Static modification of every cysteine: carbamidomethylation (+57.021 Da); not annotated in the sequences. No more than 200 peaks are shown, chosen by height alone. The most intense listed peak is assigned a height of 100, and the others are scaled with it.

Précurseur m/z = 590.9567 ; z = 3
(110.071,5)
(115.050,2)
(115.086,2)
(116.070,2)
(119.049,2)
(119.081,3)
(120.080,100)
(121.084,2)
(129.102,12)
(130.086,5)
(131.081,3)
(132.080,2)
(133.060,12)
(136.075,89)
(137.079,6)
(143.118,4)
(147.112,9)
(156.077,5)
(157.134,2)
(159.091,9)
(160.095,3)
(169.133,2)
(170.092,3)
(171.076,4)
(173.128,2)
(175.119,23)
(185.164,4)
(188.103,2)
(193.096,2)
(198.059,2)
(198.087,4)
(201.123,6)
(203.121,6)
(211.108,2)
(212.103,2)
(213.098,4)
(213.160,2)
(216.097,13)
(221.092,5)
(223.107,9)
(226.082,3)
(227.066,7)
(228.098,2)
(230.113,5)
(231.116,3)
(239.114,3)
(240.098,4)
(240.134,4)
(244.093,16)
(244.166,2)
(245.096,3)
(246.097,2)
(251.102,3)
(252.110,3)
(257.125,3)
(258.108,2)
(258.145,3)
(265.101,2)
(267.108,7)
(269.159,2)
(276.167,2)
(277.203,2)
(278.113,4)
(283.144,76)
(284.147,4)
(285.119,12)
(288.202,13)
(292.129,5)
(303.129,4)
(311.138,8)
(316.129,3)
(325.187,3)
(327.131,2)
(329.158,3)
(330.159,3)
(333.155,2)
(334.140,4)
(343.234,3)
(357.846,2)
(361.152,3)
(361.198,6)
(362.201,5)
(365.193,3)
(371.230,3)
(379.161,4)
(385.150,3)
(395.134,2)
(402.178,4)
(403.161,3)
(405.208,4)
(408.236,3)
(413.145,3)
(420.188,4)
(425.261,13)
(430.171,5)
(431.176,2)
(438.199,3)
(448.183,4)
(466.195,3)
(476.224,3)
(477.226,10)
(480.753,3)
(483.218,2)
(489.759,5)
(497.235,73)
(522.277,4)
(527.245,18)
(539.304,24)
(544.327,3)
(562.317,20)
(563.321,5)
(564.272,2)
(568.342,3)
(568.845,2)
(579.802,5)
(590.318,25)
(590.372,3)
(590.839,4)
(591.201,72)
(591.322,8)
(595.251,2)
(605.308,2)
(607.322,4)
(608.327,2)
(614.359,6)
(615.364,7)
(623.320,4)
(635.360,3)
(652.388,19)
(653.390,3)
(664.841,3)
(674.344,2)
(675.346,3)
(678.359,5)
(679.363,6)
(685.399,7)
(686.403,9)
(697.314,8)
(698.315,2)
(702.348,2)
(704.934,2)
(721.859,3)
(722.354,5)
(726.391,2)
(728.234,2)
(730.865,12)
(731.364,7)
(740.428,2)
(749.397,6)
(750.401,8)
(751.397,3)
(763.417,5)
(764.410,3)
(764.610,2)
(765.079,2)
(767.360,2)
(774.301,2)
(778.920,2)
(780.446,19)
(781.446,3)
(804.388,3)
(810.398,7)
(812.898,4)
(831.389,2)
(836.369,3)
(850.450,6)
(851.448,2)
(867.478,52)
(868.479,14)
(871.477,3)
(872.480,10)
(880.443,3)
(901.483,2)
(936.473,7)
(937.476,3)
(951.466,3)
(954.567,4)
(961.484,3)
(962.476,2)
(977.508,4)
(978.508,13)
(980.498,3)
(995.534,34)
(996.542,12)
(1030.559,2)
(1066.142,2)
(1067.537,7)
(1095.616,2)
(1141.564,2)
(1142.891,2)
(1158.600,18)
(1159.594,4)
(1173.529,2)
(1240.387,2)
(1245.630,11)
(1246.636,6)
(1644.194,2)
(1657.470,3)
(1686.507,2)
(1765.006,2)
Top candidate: FYGGTSYQSQINHIR
How sure: 0.99
Close rivals: -
PTMs: none
Intensity explained: 50%
Taxon: Homo sapiens
Neutral mass: 1769.848 Da
Stretches of unproven order: F1-Y2, G4-T5
Peak annotations:
m/z 120.080: imm(F)
m/z 136.075: imm(Y)
m/z 283.144: a2
m/z 867.478: y7
m/z 995.534: y8
m/z 539.304: y4
m/z 175.119: y1
m/z 780.446: y6
m/z 652.388: y5
m/z 1158.600: y9
m/z 868.479: y7 13C
m/z 978.508: y8-NH3
m/z 288.202: y2
m/z 216.097: internal-QS
m/z 425.261: y3
m/z 730.865: y13 2+
m/z 996.542: y8 13C
m/z 1245.630: y10
m/z 223.107: internal-SY-CO
m/z 311.138: b2
m/z 731.364: y13 2+ 13C
m/z 137.079: imm(Y) 13C
m/z 850.450: y7-NH3
m/z 1246.636: y10 13C
m/z 110.071: imm(H)
m/z 292.129: internal-YQ
m/z 221.092: internal-YG
m/z 489.759: y8-NH3 2+
m/z 579.802: y9 2+
m/z 722.354: y13-NH3 2+
m/z 763.417: y6-NH3
m/z 284.147: a2 13C
m/z 522.277: y4-NH3
m/z 198.087: internal-QS-H2O
m/z 379.161: internal-SYQ
m/z 1159.594: y9 13C
m/z 623.320: y10 2+
m/z 303.129: internal-GGTS
m/z 278.113: internal-YGG
m/z 781.446: y6 13C
m/z 653.390: y5 13C
m/z 466.195: internal-SYQS
m/z 365.193: internal-INH
m/z 361.152: internal-SYQ-H2O
m/z 664.841: y11-H2O 2+
m/z 252.110: internal-NH
m/z 251.102: internal-SY
m/z 721.859: y13-H2O 2+
m/z 635.360: y5-NH3
m/z 408.236: y3-NH3
m/z 1141.564: y9-NH3
m/z 121.084: imm(F) 13C
m/z 851.448: y7-NH3 13C
m/z 702.348: y12 2+
m/z 193.096: internal-YG-CO
m/z 595.251: b6-H2O
m/z 115.050: internal-GG
m/z 188.103: internal-QS-CO

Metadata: Taxonomy: Homo sapiens. Sample details: clinical group: histologically normal; time: adult; material: B cells; extract: basic reversed-phase peptide fractionation; method: basic reversed-phase fractionation, LTQ Orbitrap Elite; fraction: 14. The spectra were recorded with HCD fragmentation.